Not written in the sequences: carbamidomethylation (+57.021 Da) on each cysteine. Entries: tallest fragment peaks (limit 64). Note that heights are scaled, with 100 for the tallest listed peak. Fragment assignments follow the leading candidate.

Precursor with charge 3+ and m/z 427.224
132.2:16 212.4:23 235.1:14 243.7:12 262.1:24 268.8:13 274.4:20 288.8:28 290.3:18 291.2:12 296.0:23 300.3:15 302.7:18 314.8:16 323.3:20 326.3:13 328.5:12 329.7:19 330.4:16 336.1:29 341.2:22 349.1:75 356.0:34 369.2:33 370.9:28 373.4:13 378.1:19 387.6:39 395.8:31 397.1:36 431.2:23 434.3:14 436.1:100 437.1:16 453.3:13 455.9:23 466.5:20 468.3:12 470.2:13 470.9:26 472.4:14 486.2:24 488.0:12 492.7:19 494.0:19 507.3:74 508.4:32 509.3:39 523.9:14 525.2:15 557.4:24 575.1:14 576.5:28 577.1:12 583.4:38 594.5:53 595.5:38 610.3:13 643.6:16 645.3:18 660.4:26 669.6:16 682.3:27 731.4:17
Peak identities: {"y2": 262.1, "y3": 349.1, "y4": 436.1, "y5": 507.3, "y7(2+)": 341.2, "y11(2+)": 576.5, "b4": 486.2, "b4(2+)": 243.7, "b5(2+)": 300.3, "b7(2+)": 387.6, "b9(2+)": 466.5, "b11(3+)": 369.2, "y4 13C": 437.1, "y5 13C": 508.4}
Assignment: KKNDISSASSSR
Probability correct: 99%
Other possibilities: none
Chemical formula: C50H90N18O21; Calculated monoisotopic mass: 1278.6528 Da; Share of listed intensity explained: 33%; Cleavages seen: 8 of 11; Measured neutral mass: 1278.650 Da

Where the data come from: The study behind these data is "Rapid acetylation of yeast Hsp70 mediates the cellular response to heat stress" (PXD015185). Organism(s): Saccharomyces cerevisiae. Protein cleavage by trypsin. MS2 resolution: low (0.5 m/z tolerance).